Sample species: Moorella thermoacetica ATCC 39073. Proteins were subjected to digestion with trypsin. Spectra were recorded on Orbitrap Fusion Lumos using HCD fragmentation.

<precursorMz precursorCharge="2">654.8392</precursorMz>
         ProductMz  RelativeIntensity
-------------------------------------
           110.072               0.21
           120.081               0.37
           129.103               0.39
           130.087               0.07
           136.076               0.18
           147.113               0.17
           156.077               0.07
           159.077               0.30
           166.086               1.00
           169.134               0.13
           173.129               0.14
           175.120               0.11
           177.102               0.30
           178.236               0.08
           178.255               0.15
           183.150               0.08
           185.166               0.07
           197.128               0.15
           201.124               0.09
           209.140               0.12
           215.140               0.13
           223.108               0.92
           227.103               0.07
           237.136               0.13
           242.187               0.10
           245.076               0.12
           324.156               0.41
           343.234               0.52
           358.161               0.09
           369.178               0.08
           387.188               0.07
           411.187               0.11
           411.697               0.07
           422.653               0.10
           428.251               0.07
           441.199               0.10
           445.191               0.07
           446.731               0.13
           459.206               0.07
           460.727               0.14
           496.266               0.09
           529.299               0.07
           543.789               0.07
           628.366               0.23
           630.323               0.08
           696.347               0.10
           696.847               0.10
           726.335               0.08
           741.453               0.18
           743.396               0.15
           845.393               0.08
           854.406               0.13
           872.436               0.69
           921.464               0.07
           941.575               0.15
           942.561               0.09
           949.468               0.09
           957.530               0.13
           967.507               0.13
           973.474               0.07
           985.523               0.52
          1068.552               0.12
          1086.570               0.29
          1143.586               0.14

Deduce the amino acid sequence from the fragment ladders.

For the precursor at m/z 654.8392 in charge state 2+, the neutral mass is 1307.664 Da.

The y ions, taken from the C-terminus, build up from water plus a proton (19.018):
y1 166.086: +147.068 = F
y2 223.108: +57.022 = G
y3 324.156: +101.048 = T
MH+ - last y ion: 984.52 = an unread stretch

b series, reading in from the N-terminus, initial value a proton (1.007):
b2 242.187: +241.180 = tentatively K + L/I, order unknown
b? 428.251: +186.064 = tentatively W, or A + D, or E + G, order unknown
b? 529.299: +101.048 = T
b? 628.366: +99.067 = V
b? 743.396: +115.030 = D
b? 872.436: +129.040 = E
b? 985.523: +113.087 = L/I
b? 1086.570: +101.047 = T
b? 1143.586: +57.016 = G
From: last b ion; to: whole peptide (MH+ - H2O); difference: 147.07 = F

That gives [241.180 Da][186.064 Da]TVDELTGF; these steps do not settle the rest. Leu and Ile weigh the same, so both are written L.

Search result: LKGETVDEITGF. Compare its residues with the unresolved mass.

- LK: calculated 241.179, observed 241.180
- GE: calculated 186.064, observed 186.064
Total: 1307.661 Da calculated, 1307.664 Da from the precursor.

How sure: 0.99
Peak assignments: y1 +F (166.086), y2 +G (223.108), y3 +T (324.156), b2 +LK (242.187), b4 +GE (428.251), b5 +T (529.299), b6 +V (628.366), b7 +D (743.396), b8 +E (872.436), b9 +I (985.523), b10 +T (1086.570), b10^2 (543.789), b11 +G (1143.586), b9-18 (967.507), b10-18 (1068.552), a9 (957.530), internal TG (159.077), internal TV-28 (173.129), internal IT-18 (197.128), internal TV (201.124), internal IT (215.140), internal DE (245.076), internal DEI (358.161), internal GETV (387.188), internal ETVD (445.191), internal DEIT (459.206), imm(F) (120.081)